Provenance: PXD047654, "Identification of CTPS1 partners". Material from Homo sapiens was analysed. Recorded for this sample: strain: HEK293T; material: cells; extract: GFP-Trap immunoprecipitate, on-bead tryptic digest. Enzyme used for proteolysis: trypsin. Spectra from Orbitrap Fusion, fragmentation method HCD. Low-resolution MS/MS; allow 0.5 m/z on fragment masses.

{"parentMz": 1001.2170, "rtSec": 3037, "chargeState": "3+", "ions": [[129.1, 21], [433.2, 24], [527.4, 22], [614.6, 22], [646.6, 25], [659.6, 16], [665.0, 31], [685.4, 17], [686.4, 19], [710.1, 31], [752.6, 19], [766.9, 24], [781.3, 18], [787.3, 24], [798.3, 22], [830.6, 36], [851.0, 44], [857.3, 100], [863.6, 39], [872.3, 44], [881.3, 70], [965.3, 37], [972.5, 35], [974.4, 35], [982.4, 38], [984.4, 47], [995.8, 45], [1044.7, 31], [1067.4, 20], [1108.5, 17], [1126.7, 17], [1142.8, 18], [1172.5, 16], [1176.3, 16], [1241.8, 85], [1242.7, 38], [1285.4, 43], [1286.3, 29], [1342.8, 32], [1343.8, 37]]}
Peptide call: VAFDPEQKPLHGVLKTPTSSPASSPLVAK [strong, 90%]
PTMs: none | Formula: C136H221N35O41 | Precursor mass error: +0.2 ppm | Intensity explained: 53% | Cleavages seen: 11 of 28 | Precursor neutral mass: 3000.629 Da
What each peak is: 857.3 [y25+++] | 1241.8 [y13] | 881.3 [b16++] | 995.8 [y20++] | 1285.4 [y25++] | 1242.7 [y13 13C] | 830.6 [b15++] | 1342.8 [y14 or y26++] | 710.1 [b13++] | 433.2 [b4] | 766.9 [b14++] | 787.3 [b7] | 527.4 [y5] | 614.6 [y6] | 129.1 [y1-H2O] | 1067.4 [b20++] | 1108.5 [y22++] | 1126.7 [y12-H2O] | 1172.5 [y23++]